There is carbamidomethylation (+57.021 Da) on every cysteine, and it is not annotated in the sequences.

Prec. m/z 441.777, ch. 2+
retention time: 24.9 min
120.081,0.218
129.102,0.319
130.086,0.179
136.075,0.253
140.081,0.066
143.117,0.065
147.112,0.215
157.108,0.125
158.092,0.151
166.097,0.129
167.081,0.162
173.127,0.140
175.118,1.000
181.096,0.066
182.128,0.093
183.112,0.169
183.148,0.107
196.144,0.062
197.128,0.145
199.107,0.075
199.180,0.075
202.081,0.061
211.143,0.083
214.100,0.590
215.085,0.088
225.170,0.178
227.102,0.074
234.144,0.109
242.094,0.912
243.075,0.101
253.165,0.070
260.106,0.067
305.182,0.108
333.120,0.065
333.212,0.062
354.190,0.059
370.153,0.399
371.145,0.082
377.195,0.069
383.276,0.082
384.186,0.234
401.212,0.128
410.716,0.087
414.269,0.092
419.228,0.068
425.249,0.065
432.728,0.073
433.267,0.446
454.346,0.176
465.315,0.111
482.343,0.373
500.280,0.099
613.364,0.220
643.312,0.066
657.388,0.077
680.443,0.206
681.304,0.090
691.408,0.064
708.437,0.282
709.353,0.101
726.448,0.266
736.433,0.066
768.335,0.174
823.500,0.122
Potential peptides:
  RLIVPER [99%]
PTMs: none; Molecular formula: C39H71N13O10; Calculated mass: 881.5447 Da; Explained intensity: 37%; Backbone bonds with an ion: 5 of 6; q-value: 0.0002; Protein match: Nuclear pore complex protein Nup214 (Nup214, Q80U93); Location: 842-848; Protein's organism: Mus musculus; Measured neutral mass: 881.539 Da
Peak annotations: y1 175.118 | precursor-17(2+) 433.267 | b4 482.343 | b6 708.437 | y6 726.448 | y3-17 384.186 | y5 613.364 | a6 680.443 | a4 454.346 | y1-17 158.092 | y3 401.212 | y1-18 157.108 | b4-17 465.315 | y4 500.280 | b3 383.276 | b2-17 253.165 | b6-17 691.408

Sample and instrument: The sample was sourced from Mus musculus. Recorded for this sample: material: male germ cells; fraction: fraction 4. The peptides come from proteins digested with trypsin. Instrument and fragmentation method: Q Exactive HF, HCD.